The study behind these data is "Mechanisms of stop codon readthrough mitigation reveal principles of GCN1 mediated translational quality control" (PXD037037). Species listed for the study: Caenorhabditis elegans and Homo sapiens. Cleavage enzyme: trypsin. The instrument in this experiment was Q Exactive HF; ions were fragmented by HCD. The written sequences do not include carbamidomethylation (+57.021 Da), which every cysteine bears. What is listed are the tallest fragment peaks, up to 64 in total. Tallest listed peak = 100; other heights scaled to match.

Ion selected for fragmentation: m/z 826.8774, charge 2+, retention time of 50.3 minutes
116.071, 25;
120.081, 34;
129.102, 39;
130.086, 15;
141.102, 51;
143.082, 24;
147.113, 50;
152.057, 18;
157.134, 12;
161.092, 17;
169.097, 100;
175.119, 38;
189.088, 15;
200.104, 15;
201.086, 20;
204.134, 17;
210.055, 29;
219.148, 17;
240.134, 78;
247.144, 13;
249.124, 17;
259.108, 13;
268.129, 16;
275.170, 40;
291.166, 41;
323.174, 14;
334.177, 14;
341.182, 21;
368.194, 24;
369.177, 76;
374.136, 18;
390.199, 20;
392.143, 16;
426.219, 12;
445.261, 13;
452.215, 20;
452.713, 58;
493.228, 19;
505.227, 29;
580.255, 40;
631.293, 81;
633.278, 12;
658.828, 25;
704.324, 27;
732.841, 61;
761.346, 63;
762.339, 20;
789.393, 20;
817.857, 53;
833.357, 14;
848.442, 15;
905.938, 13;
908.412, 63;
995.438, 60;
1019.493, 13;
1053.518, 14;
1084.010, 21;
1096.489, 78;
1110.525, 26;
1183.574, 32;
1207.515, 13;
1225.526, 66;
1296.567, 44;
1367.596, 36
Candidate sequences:
1) STPAAETSFGAQDDGAK 0.99
Precursor mass error: +4.6 ppm | Intensity explained: 61% | Backbone bonds with an ion: 14 of 16 | Protein: Spectrin beta chain (unc-70, E0AHA7) | Position in protein: 2168-2184 | Species: Caenorhabditis elegans | Precursor neutral mass: 1651.740 Da | Order taken from the database: S1-T2, G15-A16
Fragment matches:
116.071, 25 [unknown];
120.081, 34 [F immonium];
129.102, 39 [y1-H2O];
130.086, 15 [y1-NH3];
141.102, 51 [int. PA-CO];
143.082, 24 [int. AA];
147.113, 50 [y1];
152.057, 18 [unknown];
157.134, 12 [unknown];
161.092, 17 [a2];
169.097, 100 [int. PA];
175.119, 38 [unknown];
189.088, 15 [b2];
200.104, 15 [int. AQ];
201.086, 20 [int. AE];
204.134, 17 [unknown];
210.055, 29 [unknown];
219.148, 17 [unknown];
240.134, 78 [int. PAA];
247.144, 13 [unknown];
249.124, 17 [unknown];
259.108, 13 [unknown];
268.129, 16 [b3-H2O];
275.170, 40 [y3];
291.166, 41 [unknown];
323.174, 14 [unknown];
334.177, 14 [unknown];
341.182, 21 [int. TPAA];
368.194, 24 [unknown];
369.177, 76 [int. PAAE];
374.136, 18 [unknown];
390.199, 20 [y4];
392.143, 16 [unknown];
426.219, 12 [unknown];
445.261, 13 [unknown];
452.215, 20 [unknown];
452.713, 58 [unknown];
493.228, 19 [unknown];
505.227, 29 [y5];
580.255, 40 [unknown];
631.293, 81 [unknown];
633.278, 12 [y6];
658.828, 25 [unknown];
704.324, 27 [y7];
732.841, 61 [y15++];
761.346, 63 [y8];
762.339, 20 [unknown];
789.393, 20 [unknown];
817.857, 53 [p-H2O++];
833.357, 14 [unknown];
848.442, 15 [unknown];
905.938, 13 [unknown];
908.412, 63 [y9];
995.438, 60 [y10];
1019.493, 13 [unknown];
1053.518, 14 [unknown];
1084.010, 21 [unknown];
1096.489, 78 [y11];
1110.525, 26 [unknown];
1183.574, 32 [unknown];
1207.515, 13 [y12-H2O];
1225.526, 66 [y12];
1296.567, 44 [y13];
1367.596, 36 [y14]